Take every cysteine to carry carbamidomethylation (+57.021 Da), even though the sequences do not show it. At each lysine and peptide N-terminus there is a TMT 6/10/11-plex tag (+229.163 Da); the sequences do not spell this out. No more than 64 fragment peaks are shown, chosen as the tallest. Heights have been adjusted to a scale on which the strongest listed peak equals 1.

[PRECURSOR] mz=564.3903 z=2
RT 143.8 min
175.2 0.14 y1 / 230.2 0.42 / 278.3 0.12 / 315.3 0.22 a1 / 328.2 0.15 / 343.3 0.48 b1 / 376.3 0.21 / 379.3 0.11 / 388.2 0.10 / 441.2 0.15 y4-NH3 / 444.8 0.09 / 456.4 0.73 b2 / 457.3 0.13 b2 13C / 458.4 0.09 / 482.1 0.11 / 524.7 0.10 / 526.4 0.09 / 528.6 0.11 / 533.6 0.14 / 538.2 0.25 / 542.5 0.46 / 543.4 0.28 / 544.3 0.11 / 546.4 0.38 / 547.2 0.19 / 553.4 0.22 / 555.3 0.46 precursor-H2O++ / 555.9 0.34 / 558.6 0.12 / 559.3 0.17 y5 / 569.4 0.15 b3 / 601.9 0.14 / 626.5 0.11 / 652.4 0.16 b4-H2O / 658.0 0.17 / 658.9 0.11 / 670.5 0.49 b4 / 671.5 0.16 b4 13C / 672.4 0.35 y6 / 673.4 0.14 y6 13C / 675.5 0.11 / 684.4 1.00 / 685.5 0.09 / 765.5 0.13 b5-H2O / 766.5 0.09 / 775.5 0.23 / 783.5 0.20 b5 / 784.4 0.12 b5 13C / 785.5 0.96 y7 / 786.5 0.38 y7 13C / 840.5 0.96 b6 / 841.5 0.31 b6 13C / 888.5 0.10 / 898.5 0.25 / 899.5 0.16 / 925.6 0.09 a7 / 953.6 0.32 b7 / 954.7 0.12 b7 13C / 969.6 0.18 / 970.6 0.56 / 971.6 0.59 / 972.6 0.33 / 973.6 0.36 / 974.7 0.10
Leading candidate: ILLTLGIR, firm, 99%
Calculated mass: 1126.7641 Da
Precursor mass error: +1.8 ppm
Bond coverage: 7 of 7
Source protein: Cell cycle and apoptosis regulator protein 2 (CCAR2, Q8N163)
Species: Homo sapiens
Measured neutral mass: 1126.766 Da
Residues the ladder does not order: none

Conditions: Source organism: Homo sapiens. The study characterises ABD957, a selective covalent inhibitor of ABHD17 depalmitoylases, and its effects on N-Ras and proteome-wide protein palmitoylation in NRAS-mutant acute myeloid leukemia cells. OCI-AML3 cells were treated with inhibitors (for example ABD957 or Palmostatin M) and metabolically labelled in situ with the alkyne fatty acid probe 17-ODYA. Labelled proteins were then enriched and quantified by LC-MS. Enzymatic digestion was performed using trypsin. Precursor fragmentation: CID. Fragments were measured at unit resolution, so match them within 0.5 m/z.